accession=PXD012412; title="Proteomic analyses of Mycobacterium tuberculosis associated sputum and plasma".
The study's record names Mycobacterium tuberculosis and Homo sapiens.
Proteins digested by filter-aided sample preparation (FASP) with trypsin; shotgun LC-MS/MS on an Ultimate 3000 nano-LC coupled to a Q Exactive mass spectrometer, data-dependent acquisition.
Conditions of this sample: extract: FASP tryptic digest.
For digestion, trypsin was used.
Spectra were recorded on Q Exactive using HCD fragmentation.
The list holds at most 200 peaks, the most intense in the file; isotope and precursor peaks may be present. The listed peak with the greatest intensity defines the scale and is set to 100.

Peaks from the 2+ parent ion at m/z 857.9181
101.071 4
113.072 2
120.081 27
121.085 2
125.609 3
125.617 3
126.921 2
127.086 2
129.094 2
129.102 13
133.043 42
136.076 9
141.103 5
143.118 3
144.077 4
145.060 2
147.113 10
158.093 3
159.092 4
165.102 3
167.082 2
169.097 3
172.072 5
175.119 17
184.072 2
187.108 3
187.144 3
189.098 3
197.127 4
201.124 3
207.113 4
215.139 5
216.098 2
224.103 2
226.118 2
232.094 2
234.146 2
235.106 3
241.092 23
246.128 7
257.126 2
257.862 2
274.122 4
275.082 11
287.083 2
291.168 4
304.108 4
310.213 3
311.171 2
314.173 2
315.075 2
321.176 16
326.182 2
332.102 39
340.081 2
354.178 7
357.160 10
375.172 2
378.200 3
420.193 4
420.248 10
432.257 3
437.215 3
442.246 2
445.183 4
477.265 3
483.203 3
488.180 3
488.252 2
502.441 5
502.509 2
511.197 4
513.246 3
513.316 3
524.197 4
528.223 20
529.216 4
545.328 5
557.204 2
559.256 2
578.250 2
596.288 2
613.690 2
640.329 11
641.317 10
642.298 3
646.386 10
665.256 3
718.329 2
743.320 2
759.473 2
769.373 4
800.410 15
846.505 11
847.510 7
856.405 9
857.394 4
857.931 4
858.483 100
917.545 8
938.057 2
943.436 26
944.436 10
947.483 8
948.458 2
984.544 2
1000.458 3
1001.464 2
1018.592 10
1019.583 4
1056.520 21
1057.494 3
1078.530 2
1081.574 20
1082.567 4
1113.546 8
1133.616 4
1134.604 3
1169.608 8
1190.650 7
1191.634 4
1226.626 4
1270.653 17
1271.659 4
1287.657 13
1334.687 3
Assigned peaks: 147.11 = y1, 234.15 = y2, 321.18 = y3, 420.25 = y4, 640.33 = y6, 769.37 = y7, 943.44 = y9, 1056.52 = y10, 1169.61 = y11, 1270.65 = y12, 172.07 = b2, 332.10 = b3, 445.18 = b4, 129.10 = y1-18, 420.19 = y8-17(2+), 528.22 = b5-18, 1057.49 = b10-18, 144.08 = a2, 304.11 = a3, 357.16 = int. C(+57.02)IT-18, 375.17 = int. C(+57.02)IT, 488.25 = int. C(+57.02)ITL, 133.04 = imm C(cam), 136.08 = imm Y, 944.44 = y9 13C, 1271.66 = y12 13C
Likeliest peptide: (+57.02)-GGC(+57.02)ITLISSEGYVSSK [65%]
Precursor neutral mass: 1713.822 Da